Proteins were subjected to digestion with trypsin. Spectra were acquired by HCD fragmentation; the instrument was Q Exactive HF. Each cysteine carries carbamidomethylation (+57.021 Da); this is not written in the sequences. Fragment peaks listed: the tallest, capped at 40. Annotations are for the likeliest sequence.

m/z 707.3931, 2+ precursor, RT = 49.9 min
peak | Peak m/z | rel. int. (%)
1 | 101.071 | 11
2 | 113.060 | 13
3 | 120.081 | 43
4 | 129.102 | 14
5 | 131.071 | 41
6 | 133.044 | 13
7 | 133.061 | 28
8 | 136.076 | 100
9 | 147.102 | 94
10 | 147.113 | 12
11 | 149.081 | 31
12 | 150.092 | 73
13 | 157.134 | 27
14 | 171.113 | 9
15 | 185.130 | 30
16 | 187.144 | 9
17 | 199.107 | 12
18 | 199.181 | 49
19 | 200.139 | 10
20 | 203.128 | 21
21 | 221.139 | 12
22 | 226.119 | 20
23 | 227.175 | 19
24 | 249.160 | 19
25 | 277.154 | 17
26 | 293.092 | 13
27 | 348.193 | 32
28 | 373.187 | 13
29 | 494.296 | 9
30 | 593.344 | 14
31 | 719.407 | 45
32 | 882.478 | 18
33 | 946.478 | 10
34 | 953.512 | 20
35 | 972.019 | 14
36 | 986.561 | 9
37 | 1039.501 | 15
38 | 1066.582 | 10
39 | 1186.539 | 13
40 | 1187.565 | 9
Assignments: 101.071 -> imm. Q | 120.081 -> imm. F | 129.102 -> y1-H2O | 136.076 -> imm. Y | 147.113 -> y1 | 157.134 -> a2 | 185.130 -> b2 | 348.193 -> b3 | 373.187 -> int. PQF | 494.296 -> y4 | 719.407 -> y6 | 882.478 -> y7 | 953.512 -> y8 | 1066.582 -> y9
Peptide candidates:
#1 ALYLAYPQFLSK (prob. 99%)
Elemental formula: C70H104N14O17
Bond coverage: 7 of 11
Precursor neutral mass: 1412.772 Da
Order not shown by the fragments: A1-L2, P7-Q8, F9-S11